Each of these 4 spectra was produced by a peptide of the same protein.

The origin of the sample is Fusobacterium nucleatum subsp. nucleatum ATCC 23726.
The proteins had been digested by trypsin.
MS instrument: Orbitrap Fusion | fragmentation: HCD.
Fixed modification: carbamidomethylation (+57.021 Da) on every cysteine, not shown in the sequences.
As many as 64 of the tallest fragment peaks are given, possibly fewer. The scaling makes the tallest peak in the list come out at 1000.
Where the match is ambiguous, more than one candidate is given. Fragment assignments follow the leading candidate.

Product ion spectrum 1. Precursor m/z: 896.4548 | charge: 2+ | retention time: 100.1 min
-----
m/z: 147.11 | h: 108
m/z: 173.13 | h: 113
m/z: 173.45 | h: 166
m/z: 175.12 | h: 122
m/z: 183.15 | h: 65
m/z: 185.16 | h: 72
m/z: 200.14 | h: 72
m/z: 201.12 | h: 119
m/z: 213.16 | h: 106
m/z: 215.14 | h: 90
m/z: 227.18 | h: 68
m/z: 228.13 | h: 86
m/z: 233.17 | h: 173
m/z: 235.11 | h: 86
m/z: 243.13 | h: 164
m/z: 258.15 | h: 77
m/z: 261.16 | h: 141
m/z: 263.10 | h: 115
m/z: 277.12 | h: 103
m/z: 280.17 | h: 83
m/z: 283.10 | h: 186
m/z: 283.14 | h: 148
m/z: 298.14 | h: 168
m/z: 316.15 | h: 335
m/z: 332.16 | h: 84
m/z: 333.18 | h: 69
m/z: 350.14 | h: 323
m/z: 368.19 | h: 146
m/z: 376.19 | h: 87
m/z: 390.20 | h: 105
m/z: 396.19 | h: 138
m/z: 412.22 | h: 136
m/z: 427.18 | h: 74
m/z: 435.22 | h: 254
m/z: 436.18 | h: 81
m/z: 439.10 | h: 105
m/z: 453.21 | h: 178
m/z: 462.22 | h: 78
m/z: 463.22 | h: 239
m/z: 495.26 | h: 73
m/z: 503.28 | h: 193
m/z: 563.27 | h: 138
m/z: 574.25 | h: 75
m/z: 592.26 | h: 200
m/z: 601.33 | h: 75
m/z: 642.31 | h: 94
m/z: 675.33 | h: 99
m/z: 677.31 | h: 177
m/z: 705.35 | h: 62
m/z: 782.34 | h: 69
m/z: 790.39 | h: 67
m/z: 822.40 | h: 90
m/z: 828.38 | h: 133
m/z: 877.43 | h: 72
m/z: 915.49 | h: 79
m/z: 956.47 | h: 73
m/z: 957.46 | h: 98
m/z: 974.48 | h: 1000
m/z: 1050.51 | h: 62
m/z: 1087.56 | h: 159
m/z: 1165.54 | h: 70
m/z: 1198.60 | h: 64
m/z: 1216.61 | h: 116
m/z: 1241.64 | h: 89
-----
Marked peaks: y1 +K 147.11; y3 +AD 333.18; y4 +E 462.22; y5 +T 563.27; y6 +N 677.31; y7 +I 790.39; y8 +S 877.43; y9 +P 974.48; y10 +I 1087.56; y11 +E 1216.61; b2 +IS 201.12; b3 +D 316.15; b4 +F 463.22; b6 +IE 705.35; b8 +IP 915.49; y9-H2O 956.47; y9-NH3 957.46; y11-H2O 1198.60; b3-H2O 298.14; a2 173.13; a4 435.22; internal SDF 350.14; internal DFI 376.19; internal FIE 390.20; internal PSIN 412.22; internal FIEI 503.28; internal PSINTE 642.31
Shortlist:
* ISDFIEIPSINTEADK (prob. 99%)

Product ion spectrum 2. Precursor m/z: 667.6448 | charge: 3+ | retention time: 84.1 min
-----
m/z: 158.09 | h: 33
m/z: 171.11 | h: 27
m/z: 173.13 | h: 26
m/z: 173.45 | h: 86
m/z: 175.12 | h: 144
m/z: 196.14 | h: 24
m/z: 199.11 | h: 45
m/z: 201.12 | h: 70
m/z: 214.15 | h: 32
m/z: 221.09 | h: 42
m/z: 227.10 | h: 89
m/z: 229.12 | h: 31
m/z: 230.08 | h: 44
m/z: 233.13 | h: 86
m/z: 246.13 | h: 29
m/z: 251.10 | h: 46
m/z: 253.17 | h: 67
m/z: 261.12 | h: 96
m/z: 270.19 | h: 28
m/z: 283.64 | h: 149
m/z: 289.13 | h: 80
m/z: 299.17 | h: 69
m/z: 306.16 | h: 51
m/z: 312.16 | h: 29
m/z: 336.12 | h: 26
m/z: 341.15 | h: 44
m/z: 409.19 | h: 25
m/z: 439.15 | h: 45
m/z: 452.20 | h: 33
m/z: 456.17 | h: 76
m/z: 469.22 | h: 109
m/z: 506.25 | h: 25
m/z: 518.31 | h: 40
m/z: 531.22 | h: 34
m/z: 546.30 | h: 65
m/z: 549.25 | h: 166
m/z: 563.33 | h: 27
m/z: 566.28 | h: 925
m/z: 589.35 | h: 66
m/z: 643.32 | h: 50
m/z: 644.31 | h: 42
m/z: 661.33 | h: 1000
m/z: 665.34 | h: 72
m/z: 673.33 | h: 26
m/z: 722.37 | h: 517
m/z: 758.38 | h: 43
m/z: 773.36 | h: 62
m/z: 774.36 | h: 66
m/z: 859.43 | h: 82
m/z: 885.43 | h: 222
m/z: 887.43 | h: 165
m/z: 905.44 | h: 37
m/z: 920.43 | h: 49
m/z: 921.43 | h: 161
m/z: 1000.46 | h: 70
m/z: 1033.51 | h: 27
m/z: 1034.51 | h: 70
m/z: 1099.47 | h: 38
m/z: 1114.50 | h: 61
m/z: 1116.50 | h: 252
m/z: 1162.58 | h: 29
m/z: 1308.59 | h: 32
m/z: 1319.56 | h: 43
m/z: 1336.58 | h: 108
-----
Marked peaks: y1 +R 175.12; y2 +M 306.16; y3 +Y 469.22; y4 +P 566.28; y4^2 283.64; y5 +V 665.34; y6 +G 722.37; y7 +Y 885.43; y8 +D 1000.46; y9 +N 1114.50; b2 +LR 270.19; b4 +EF 546.30; b5 +D 661.33; b6 +P 758.38; b7 +E 887.43; b9 +ND 1116.50; b11 +YG 1336.58; y1-NH3 158.09; y2-NH3 289.13; y3-NH3 452.20; y4-NH3 549.25; b2-NH3 253.17; b5-H2O 643.32; b5-NH3 644.31; b9-NH3 1099.47; b11-NH3 1319.56; a4 518.31; a7 859.43; a11 1308.59; internal PE-CO 199.11; internal YG 221.09; internal PE 227.10; internal ND 230.08; internal PY-CO 233.13; internal PY 261.12; internal DYG 336.12; internal PEN 341.15; internal DPEN 456.17
Shortlist:
* LREFDPENDYGVPYMR (prob. 99%)

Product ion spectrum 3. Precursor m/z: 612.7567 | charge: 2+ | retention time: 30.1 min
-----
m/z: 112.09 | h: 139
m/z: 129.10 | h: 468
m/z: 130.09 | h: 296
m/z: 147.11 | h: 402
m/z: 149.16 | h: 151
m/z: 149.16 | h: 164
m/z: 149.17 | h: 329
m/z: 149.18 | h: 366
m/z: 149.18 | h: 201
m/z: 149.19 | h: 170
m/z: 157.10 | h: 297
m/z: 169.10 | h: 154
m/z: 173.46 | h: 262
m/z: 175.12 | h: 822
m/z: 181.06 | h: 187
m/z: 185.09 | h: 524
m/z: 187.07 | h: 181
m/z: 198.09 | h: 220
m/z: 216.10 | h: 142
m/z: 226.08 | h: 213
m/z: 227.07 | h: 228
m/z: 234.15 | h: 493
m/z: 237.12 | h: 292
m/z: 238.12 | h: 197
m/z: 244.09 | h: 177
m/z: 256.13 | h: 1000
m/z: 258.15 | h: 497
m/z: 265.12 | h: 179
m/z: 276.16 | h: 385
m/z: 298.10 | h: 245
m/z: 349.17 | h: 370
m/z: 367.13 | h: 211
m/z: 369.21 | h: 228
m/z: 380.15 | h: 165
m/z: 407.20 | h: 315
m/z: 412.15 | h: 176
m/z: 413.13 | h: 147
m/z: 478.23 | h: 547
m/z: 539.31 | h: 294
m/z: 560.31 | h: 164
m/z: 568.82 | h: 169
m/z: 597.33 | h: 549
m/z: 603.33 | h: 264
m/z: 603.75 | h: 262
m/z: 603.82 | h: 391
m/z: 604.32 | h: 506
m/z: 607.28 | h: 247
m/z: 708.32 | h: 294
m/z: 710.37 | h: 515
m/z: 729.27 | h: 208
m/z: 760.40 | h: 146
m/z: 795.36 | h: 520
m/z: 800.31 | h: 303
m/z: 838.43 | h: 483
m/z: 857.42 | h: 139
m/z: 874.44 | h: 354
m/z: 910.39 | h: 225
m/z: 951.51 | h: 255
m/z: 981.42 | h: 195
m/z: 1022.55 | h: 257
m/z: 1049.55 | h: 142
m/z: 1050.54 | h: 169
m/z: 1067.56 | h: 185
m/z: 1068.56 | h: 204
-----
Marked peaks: y1 +K 147.11; y2 +E 276.16; y3 +M 407.20; y4 +A 478.23; y5 +E 607.28; y6 +T 708.32; y7 +S 795.36; y8 +D 910.39; y9 +A 981.42; b2 +QD 244.09; y1-H2O 129.10; y1-NH3 130.09; y2-H2O 258.15; b2-H2O 226.08; b2-NH3 227.07; b3-NH3 298.10; b4-H2O 412.15; b4-NH3 413.13; b7-H2O 729.27; b8-H2O 800.31; a2 216.10; precursor-H2O^2 603.75
Shortlist:
* QDADSTEAMEK (prob. 99%)

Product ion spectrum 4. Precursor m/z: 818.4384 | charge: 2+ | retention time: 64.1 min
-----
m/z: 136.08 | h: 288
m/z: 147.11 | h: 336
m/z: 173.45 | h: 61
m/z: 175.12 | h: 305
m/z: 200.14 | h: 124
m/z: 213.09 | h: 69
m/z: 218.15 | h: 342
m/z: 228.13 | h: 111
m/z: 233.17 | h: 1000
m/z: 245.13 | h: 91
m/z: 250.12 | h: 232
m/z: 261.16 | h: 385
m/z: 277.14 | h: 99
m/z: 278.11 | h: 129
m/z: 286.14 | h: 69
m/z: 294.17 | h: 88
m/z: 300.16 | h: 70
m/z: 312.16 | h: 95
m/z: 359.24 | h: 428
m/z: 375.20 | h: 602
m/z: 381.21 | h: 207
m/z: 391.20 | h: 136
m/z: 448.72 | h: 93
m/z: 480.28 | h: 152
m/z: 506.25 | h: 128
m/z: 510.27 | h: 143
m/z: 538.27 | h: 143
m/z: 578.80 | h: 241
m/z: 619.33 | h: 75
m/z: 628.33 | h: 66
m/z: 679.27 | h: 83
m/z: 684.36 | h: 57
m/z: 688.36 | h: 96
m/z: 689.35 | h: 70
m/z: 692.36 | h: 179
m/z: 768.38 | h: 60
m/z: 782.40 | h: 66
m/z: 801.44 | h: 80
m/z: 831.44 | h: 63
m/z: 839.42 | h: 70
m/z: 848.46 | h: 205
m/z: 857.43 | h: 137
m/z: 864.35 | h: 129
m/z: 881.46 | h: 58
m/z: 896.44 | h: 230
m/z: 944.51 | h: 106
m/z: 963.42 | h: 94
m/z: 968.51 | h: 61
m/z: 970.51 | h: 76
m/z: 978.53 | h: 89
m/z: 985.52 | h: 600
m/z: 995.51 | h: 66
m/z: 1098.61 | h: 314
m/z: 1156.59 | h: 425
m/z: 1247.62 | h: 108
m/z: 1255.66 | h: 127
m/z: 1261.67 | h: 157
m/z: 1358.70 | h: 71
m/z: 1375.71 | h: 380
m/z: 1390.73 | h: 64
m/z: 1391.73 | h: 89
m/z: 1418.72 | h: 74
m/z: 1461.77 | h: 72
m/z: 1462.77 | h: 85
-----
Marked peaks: y1 +K 147.11; y2 +A 218.15; y3 +Y 381.21; y4 +V 480.28; y6 +PD 692.36; y7 +R 848.46; y8 +H 985.52; y9 +I 1098.61; y10 +Y 1261.67; y11 +N 1375.71; y11^2 688.36; b2 +FI 261.16; b3 +N 375.20; b4 +Y 538.27; b7 +IHR 944.51; b9 +PD 1156.59; b9^2 578.80; b10 +V 1255.66; b10^2 628.33; b11 +Y 1418.72; y2-H2O 200.14; y7-NH3 831.44; y11-NH3 1358.70; b10-H2O^2 619.33; a2 233.17; a4 510.27; a11 1390.73; internal PD 213.09; internal IN 228.13; internal NY-CO 250.12; internal NY 278.11; internal HR 294.17; internal PDV 312.16; internal INY 391.20; internal HRPD 506.25; Imm-Y 136.08; a11 13C 1391.73
Shortlist:
* FINYIHRPDVYAK (prob. 99%)

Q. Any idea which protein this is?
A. ABC transporter, solute-binding protein (potD, D5RAM6).

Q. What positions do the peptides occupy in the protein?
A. LREFDPENDYGVPYMR (114-129), QDADSTEAMEK (181-191), FINYIHRPDVYAK (274-286), ISDFIEIPSINTEADK (287-302).

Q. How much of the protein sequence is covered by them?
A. 56 of 342 residues covered (16%).